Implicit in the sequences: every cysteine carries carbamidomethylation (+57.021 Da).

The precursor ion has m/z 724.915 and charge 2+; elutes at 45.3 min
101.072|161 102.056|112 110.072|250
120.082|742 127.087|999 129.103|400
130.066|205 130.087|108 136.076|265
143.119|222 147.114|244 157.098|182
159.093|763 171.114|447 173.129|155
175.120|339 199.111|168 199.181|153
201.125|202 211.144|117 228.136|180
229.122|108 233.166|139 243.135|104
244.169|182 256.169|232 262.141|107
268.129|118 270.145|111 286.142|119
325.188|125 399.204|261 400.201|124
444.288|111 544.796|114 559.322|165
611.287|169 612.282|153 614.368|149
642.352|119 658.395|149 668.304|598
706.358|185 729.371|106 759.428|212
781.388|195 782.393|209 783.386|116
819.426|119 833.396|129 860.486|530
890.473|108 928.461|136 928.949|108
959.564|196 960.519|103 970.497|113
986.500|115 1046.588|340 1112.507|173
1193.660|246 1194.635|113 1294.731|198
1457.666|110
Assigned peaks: 120.082 immonium F, 129.103 a2, 157.098 b2, 175.120 y1, 256.169 b3, 444.288 y3, 559.322 y4, 658.395 y5, 759.428 y6, 860.486 y7, 959.564 y8, 1046.588 y9, 1193.660 y10
Call: GVVFSVTTVDLK[+27.9949]R
ID confidence: fairly high, 90%
PTMs: formylation on K12
Elemental formula: C65H109N17O20
Calculated mass: 1447.8035 Da
Matched intensity: 28%
Backbone bonds with an ion: 10 of 12
Protein: Chloride intracellular channel protein 4 (CLIC4, Q9Y696)
Species: Homo sapiens
Precursor neutral mass: 1447.815 Da
Order not shown by the fragments: G1-V2, L11-K12

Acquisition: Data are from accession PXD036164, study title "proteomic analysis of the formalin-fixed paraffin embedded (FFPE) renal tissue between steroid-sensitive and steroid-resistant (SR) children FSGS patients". The material is from Homo sapiens. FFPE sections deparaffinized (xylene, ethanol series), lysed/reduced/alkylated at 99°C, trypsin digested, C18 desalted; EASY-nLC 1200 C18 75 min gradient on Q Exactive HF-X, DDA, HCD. Experimental condition: material: kidney biopsy, formalin-fixed paraffin-embedded; clinical group: focal segmental glomerulosclerosis (children). The proteins had been digested by trypsin. For these spectra the fragmentation method was HCD.